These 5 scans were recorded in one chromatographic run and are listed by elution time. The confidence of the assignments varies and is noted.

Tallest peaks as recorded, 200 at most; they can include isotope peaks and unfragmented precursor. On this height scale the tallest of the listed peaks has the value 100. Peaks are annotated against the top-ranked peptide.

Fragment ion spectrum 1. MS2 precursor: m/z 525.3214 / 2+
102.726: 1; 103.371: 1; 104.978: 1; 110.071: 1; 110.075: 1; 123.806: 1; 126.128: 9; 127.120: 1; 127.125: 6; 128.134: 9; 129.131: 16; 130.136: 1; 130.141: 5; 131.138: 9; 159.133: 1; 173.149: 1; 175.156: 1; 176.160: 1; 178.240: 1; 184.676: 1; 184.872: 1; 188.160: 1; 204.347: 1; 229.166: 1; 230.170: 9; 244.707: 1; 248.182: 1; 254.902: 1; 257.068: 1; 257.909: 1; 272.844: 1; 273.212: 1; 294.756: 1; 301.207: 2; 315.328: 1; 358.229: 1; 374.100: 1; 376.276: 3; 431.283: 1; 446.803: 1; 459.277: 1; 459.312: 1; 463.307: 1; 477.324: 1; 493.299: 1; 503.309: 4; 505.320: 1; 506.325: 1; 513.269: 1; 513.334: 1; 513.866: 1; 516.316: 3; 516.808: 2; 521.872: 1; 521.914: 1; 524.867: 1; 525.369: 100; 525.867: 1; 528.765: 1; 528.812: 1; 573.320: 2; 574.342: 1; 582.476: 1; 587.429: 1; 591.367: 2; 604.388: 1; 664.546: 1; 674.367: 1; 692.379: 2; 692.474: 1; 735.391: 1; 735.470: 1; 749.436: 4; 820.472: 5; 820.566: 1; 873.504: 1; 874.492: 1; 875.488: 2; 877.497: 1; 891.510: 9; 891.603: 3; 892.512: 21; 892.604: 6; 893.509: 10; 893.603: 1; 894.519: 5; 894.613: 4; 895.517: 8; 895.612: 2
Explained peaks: no ion series assigned
Sequence: unassigned

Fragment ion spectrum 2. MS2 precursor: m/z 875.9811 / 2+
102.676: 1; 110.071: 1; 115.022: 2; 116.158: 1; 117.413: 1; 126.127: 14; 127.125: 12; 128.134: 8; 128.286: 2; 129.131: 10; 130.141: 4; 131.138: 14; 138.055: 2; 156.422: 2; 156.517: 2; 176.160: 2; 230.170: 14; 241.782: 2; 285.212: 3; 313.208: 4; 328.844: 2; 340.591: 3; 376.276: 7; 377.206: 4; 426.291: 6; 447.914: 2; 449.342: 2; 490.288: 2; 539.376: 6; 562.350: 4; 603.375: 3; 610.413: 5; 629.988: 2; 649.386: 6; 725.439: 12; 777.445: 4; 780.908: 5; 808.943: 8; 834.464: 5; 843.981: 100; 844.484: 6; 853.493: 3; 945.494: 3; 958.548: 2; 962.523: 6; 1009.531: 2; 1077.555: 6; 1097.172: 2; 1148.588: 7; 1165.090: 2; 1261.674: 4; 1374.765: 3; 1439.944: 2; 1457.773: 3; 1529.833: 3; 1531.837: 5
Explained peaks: no ion series assigned
Sequence: no reliable match

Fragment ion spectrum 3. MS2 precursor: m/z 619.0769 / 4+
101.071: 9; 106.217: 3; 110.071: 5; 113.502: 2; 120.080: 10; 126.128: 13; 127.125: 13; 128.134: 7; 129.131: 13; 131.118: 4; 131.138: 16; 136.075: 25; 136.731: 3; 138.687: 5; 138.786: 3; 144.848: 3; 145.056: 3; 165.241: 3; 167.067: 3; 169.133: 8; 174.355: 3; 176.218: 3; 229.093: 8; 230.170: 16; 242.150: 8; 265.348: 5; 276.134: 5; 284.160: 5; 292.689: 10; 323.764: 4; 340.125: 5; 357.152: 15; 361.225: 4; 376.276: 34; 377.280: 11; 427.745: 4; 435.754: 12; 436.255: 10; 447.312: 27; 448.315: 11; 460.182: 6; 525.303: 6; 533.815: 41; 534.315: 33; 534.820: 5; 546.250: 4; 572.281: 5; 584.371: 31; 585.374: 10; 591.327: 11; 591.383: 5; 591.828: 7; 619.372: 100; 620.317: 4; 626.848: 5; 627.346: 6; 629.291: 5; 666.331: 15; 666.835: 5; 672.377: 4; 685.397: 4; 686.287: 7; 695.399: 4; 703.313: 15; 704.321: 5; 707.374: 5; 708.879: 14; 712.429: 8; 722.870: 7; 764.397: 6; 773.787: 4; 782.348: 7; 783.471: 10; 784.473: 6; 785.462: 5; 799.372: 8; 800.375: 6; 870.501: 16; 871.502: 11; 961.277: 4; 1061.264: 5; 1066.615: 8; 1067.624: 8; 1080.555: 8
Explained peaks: no ion series assigned
Sequence: no reliable match

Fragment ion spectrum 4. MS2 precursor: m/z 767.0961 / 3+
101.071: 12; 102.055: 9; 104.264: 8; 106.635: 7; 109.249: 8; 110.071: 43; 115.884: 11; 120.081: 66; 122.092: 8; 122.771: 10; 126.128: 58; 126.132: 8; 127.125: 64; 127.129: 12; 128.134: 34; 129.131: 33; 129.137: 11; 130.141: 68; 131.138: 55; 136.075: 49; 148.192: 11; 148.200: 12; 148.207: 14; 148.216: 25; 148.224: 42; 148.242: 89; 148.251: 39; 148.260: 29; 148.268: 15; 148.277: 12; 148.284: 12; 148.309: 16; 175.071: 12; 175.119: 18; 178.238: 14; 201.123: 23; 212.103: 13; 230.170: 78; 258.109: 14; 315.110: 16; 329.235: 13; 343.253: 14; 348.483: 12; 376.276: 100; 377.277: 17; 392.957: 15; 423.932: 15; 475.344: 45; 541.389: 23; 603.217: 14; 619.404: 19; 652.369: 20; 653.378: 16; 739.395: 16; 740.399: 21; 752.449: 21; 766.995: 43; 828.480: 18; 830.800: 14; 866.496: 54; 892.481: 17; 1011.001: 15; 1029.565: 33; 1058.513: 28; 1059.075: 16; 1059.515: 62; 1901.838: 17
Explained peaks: y1 +K[+229.1629] at 376.276 | y2 +V at 475.344 | y5 +SEH at 828.480 | b1 +[+229.1629]-I at 343.253 | b4 +FYV at 752.449 | b5 +N at 866.496 | b6 +Y at 1029.565 | E immonium at 102.055 | H immonium at 110.071 | F immonium at 120.081 | Y immonium at 136.075 | whole tag at 230.170 | tag reporter at 126.128 | tag reporter at 126.132 | tag reporter at 127.125 | tag reporter at 127.129 | tag reporter at 128.134 | tag reporter at 129.131 | tag reporter at 129.137 | tag reporter at 130.141 | tag reporter at 131.138 | y1 iso1 at 377.277
Sequence: [+229.1629]-IFYVNYLSELSEHVK[+229.1629]
Assignment confidence: 0.90
Calculated monoisotopic mass: 2298.2666 Da
Share of listed intensity explained: 50%
Organism: Felis catus
Order not shown by the fragments: F2-V4, L7-L10, S11-H13

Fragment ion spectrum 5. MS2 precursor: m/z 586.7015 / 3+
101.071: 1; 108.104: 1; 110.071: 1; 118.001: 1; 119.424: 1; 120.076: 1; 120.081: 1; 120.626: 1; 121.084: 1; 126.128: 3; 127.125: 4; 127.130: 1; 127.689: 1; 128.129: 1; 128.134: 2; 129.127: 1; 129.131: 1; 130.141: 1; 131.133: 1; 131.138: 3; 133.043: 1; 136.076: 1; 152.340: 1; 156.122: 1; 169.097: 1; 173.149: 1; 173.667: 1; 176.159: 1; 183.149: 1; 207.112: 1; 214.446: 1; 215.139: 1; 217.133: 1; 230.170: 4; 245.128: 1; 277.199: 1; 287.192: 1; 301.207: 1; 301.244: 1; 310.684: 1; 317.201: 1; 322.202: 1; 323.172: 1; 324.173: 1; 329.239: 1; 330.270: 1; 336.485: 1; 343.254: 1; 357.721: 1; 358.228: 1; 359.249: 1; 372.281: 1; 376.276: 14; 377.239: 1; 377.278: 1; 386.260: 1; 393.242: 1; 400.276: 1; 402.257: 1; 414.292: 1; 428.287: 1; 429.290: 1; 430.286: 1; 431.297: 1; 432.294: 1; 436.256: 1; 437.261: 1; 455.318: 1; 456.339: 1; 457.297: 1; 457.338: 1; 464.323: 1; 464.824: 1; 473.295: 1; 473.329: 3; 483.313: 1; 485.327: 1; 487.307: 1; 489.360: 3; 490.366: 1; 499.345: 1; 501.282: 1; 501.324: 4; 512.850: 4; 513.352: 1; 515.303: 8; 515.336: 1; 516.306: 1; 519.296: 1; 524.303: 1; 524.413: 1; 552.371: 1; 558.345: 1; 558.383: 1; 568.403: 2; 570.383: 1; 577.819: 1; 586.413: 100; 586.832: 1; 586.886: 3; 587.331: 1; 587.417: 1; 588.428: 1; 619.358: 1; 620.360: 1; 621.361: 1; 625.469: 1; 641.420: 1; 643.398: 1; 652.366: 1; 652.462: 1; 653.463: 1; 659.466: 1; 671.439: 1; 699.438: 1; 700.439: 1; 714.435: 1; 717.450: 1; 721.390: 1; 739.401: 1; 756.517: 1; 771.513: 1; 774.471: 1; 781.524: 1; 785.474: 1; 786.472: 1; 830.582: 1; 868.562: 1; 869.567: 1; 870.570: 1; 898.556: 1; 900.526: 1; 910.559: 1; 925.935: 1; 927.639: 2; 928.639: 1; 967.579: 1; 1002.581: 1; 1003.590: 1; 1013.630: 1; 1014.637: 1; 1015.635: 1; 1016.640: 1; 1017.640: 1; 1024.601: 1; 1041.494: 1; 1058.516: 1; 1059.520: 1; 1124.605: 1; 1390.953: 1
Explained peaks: y1 +K[+229.1629] at 376.276 | y2 +I at 489.360 | y8++ at 558.345 | b1 +[+229.1629]-A at 301.207 | b2 +V at 400.276 | b3 +S at 487.307 | b4 +R at 643.398 | b4++ at 322.202 | b6++ +DI at 436.256 | y1-NH3 at 359.249 | a2 at 372.281 | whole tag at 230.170 | tag reporter at 126.128 | tag reporter at 127.125 | tag reporter at 127.130 | tag reporter at 128.129 | tag reporter at 128.134 | tag reporter at 129.127 | tag reporter at 129.131 | tag reporter at 130.141 | tag reporter at 131.133 | tag reporter at 131.138 | y1 iso1 at 377.278 | y2 iso1 at 490.366
Sequence: [+229.1629]-AVSRDIVLGEIK[+229.1629]
Assignment confidence: 0.45

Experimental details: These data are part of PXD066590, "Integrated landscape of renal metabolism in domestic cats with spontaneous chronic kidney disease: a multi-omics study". Sample species: Felis catus. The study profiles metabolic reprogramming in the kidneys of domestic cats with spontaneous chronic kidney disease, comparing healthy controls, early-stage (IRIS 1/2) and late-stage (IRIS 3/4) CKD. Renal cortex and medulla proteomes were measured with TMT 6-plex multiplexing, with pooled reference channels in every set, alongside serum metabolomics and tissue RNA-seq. Sample conditions: material: kidney medulla. The proteins had been digested by trypsin. Acquisition was done on Orbitrap Fusion Lumos.